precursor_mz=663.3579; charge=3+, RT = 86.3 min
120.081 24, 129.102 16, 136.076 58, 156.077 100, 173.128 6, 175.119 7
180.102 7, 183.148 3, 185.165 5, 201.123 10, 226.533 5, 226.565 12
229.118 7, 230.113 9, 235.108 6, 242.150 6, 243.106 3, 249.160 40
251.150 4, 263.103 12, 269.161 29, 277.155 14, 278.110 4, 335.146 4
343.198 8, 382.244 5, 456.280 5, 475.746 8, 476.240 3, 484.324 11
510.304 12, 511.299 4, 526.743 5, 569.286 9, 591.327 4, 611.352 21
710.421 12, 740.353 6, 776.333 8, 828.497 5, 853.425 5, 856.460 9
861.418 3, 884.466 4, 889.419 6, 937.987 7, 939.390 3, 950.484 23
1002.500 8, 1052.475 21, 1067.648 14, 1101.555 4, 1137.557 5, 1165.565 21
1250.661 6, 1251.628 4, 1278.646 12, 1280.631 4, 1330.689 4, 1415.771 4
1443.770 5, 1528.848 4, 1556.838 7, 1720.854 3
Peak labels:
156.077: y_1+
136.076: imm Y
249.160: a_2+
269.161: y_2+
120.081: imm F
611.352: y_6+
1165.565: b_9+
1052.475: b_8+
277.155: b_2+
263.103: internal-FD
1278.646: b_10+
510.304: y_5+
710.421: y_7+
201.123: internal-VT
856.460: y_15++
230.113: internal-TGA
343.198: internal-TGAL
229.118: internal-DL
937.987: y_16++
242.150: internal-GAL
173.128: internal-VT-CO
1250.661: a_10+
235.108: internal-FD-CO
382.244: y_3+
526.743: b_8++
251.150: y_2-H2O+
243.106: internal-NQ
Call: IYNQFDRDLLVTGALLH
Estimated probability: 99%
Mass error: -0.4 ppm | Matched intensity: 66% | Bonds covered: 10 of 16 | Neutral mass: 1987.052 Da | Termini: one end was not made by the enzyme

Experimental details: The sample was sourced from Fervidobacterium pennivorans DSM 9078. Sample details: strain: DSM 9078; genome: CP003260. Protease used: trypsin. Analysis was carried out on Orbitrap Exploris 480.